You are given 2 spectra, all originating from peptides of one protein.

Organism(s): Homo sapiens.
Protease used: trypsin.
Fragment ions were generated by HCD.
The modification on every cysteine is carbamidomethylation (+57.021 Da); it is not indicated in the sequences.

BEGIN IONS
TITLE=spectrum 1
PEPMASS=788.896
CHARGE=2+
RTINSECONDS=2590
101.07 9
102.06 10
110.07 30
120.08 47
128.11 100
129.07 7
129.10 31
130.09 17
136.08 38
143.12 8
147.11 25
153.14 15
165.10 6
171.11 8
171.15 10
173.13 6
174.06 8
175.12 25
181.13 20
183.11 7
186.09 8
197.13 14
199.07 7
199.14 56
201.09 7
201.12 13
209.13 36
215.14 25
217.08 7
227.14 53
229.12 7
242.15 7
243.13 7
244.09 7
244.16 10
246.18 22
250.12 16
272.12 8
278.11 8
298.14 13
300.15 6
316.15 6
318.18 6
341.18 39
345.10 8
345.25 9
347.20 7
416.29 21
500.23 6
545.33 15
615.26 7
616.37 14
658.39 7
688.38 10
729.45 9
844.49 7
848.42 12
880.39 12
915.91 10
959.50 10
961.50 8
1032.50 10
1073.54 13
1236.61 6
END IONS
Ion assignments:
a1	128.11
a2	199.14
b2	227.14
b3	341.18
immonium Y	136.08
b2-H2O	209.13
y1-H2O	129.10
y1	147.11
y2	246.18
y4	416.29
y1-NH3	130.09
int. NY-CO	250.12
y5	545.33
y6	616.37
y10	1073.54
int. DL-CO	201.12
immonium E	102.06
y9	959.50
y7	729.45
y3	345.25
int. AV	171.11
int. AN	186.09
int. AEA	272.12
int. NY	278.11
int. AV-CO	143.12
int. NDD	345.10
int. AE	201.09
int. DL	229.12
int. DLA	300.15
y11	1236.61
Proposed peptides:
#1 [Acetyl]-LANYNDDLAEAVVK | 0.99

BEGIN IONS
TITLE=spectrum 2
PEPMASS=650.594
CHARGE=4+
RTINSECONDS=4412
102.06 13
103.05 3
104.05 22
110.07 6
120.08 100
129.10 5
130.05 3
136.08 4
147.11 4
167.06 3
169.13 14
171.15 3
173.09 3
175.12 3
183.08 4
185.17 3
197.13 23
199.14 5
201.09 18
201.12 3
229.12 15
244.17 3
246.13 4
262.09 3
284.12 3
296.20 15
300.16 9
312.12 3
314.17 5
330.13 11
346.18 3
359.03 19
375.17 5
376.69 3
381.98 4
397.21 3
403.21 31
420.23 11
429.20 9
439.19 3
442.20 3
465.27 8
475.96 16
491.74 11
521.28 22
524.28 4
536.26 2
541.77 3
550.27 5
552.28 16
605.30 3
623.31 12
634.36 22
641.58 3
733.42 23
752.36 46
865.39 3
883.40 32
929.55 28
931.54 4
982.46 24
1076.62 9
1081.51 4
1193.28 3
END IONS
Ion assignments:
immonium F	120.08
b7	752.36
b8	883.40
y8	929.55
b9	982.46
y6	733.42
int. PV	197.13
y4	521.28
immonium M	104.05
y5	634.36
int. AE	201.09
b5	552.28
int. PVV	296.20
int. DL	229.12
int. PV-CO	169.13
immonium E	102.06
b6	623.31
int. EAE	330.13
b9(2+)	491.74
y3	420.23
int. DLAE	429.20
y9	1076.62
int. DLA	300.16
y8(2+)	465.27
immonium H	110.07
int. LAE	314.17
int. VV	199.14
y1-H2O	129.10
int. LTC	375.17
int. AE-H2O	183.08
y1	147.11
a5	524.28
int. VV-CO	171.15
b4	439.19
int. DL-CO	201.12
b8(2+)	442.20
int. AE-CO	173.09
b8-H2O	865.39
int. EAE-H2O	312.12
b6-H2O	605.30
b7(2+)	376.69
int. TC	262.09
Proposed peptides:
#1 HSVDLAEMVVEAEIFPVVLTCLK | 0.99

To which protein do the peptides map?
Sperm-associated antigen 6 (SPAG6, O75602).

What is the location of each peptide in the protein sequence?
LANYNDDLAEAVVK (68-81), HSVDLAEMVVEAEIFPVVLTCLK (239-261).

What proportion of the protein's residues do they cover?
A total of 37 of 509 residues (7%).